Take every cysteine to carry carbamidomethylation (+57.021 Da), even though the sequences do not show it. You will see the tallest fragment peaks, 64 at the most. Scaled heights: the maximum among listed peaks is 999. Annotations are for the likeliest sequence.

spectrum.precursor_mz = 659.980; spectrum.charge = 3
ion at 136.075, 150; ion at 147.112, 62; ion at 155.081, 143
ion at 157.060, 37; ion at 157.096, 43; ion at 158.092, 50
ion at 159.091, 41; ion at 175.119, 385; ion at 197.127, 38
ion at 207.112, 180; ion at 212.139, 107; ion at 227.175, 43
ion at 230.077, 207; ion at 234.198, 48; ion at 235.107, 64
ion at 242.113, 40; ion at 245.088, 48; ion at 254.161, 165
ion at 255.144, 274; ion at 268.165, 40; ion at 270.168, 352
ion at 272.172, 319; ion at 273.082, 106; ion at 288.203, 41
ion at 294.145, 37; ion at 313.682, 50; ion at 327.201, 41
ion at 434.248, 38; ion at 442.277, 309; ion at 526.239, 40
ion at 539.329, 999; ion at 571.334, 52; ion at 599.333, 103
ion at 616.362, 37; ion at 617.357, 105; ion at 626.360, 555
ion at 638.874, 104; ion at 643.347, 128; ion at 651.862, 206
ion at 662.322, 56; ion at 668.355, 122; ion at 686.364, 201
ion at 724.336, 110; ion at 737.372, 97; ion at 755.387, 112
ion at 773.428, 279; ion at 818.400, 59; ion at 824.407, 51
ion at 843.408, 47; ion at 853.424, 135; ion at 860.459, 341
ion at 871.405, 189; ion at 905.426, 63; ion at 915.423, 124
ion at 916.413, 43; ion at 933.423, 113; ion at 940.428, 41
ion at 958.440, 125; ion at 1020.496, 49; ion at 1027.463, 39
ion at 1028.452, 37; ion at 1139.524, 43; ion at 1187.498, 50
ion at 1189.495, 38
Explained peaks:
155.081	PG internal
158.092	y1-NH3
175.119	y1
207.112	FS-CO internal
235.107	FS internal
242.113	SPG internal
245.088	a3
254.161	y2-H2O
255.144	y2-NH3
268.165	PGL internal
270.168	y5 2+
272.172	y2
273.082	b3
313.682	y6 2+
442.277	y4
526.239	b5
539.329	y5
599.333	PRPTF internal
626.360	y6
686.364	PRPTFS internal
724.336	b7
773.428	y7
843.408	a8
853.424	y15 2+
860.459	y8
871.405	b8
940.428	b9-H2O
958.440	b9
1020.496	y9
1187.498	b11-H2O
Match: [+43.0058]-GGDPRPTFSCSFSPGLPR (0.99)
Modifications: carbamylation on the N-terminus
Chemical formula: C85H128N26O27S
Bond coverage: 12 of 17
Species: Homo sapiens
Precursor neutral mass: 1976.918 Da
Order not shown by the fragments: G1-D3, P4-R5, P6-T7, G15-L16

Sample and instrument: Sample source (organism): Homo sapiens. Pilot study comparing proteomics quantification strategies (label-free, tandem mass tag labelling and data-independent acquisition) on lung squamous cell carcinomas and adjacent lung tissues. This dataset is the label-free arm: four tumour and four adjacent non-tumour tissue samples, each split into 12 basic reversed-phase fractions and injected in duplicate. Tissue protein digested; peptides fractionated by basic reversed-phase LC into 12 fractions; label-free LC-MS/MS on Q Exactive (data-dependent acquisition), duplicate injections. Sample details: material: lung tissue; clinical group: adjacent non-tumor lung; method: label-free LC-MS/MS, Q Exactive, basic reversed-phase fractionation; fraction: bRPLC fraction 01. Protein digestion was performed with trypsin. Tandem mass spectra were obtained by HCD.